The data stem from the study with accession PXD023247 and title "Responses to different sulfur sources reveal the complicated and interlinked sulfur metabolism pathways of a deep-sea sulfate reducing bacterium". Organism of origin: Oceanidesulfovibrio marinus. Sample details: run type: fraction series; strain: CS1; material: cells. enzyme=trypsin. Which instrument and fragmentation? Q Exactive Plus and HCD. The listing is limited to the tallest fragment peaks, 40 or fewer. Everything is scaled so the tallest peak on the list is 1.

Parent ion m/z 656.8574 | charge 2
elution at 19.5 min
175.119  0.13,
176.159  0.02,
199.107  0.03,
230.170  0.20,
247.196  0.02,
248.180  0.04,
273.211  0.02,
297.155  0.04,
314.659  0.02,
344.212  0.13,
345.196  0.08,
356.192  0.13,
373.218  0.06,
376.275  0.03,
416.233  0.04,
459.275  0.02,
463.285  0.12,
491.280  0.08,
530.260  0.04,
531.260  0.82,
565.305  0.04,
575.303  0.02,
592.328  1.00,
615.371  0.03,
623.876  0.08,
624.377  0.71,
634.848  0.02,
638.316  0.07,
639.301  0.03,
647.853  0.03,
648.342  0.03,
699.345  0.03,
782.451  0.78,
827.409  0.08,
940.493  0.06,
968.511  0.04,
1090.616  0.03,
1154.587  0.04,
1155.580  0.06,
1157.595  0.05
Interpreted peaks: 175.119 is y(1) +R, 373.218 is y(3) +PT, 782.451 is y(7), 968.511 is y(9) +AD, 345.196 is b(1) +(+229.16)-D, 416.233 is b(2) +A, 531.260 is b(3) +D, 699.345 is b(5) +PA, 827.409 is b(6) +Q, 940.493 is b(7) +L, 356.192 is y(3)-NH3, 647.853 is precursor-H2O++, 648.342 is precursor-NH3++, 199.107 is int. PT, 297.155 is int. PAQ, 230.170 is tag ion
Interpretation: (+229.16)-DADPAQLPTR
Assignment confidence: confident
PTMs: a TMT 6/10/11-plex tag on the N-terminus; Monoisotopic mass: 1311.6986 Da; Explained intensity: 48%; Cleavages seen: 7 of 9; Measured neutral mass: 1311.700 Da